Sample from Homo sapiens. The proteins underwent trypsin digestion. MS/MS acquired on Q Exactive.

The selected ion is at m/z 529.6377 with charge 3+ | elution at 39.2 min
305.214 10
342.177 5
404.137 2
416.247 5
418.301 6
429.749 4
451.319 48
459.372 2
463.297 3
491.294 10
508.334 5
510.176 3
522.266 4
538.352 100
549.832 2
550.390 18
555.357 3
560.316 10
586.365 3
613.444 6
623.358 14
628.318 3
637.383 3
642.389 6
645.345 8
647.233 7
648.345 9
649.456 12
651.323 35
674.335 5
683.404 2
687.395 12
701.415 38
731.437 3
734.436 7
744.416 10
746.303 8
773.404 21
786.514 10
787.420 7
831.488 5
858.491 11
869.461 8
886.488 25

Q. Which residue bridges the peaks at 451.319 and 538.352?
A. The gap comes to 87.033. The residue that fits is serine (S), residue mass 87.032.

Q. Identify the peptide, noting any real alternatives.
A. VNQFRQLYSK[TMTpro]
Reliability: secure

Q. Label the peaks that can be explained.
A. 305.214: cleaved tag | 342.177: b3 | 451.319: y1 | 538.352: y2 | 549.832: y6++ | 628.318: b5-NH3 | 645.345: b5 | 683.404: y3-H2O | 687.395: y8++ | 701.415: y3 | 744.416: y9++ | 773.404: b6 | 858.491: a7 | 869.461: b7-NH3 | 886.488: b7

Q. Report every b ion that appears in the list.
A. b3, b5, b6 and b7.